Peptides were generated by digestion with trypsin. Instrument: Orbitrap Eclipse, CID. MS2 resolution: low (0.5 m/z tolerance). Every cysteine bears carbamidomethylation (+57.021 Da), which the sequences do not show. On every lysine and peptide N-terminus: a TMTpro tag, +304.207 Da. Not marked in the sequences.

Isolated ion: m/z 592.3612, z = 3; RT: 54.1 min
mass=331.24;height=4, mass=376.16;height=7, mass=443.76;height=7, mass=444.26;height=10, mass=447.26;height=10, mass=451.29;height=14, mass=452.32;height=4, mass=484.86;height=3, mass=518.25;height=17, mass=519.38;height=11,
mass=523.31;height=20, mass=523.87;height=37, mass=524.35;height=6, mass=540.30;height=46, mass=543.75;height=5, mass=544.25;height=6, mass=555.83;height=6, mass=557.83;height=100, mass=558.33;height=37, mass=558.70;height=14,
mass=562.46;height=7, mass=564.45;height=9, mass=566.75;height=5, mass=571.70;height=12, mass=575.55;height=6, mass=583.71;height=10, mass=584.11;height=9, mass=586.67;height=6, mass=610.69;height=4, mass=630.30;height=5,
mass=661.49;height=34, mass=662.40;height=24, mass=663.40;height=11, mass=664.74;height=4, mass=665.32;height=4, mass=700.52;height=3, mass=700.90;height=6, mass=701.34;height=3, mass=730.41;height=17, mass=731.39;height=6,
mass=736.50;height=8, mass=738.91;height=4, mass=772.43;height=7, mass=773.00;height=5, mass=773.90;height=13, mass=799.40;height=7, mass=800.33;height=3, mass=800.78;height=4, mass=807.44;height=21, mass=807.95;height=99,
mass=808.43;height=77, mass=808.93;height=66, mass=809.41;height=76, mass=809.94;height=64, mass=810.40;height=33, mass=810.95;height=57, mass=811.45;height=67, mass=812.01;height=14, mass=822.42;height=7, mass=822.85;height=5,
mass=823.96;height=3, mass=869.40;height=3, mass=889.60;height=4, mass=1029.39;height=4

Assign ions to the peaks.
y1 = 451.29, y2 = 564.45, y3 = 661.49, y5 = 889.60, y6^2 = 523.31, y10^2 = 700.52, b1 = 376.16, b2 = 447.26, b3 = 518.25, b5 = 730.41, b8^2 = 557.83, y4-H2O = 772.43, y1 iso1 = 452.32, b5 iso1 = 731.39

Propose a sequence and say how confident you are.
1. AAAPDRVEPLK (firm)

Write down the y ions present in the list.
y1, y2, y3, y5, y6 and y10.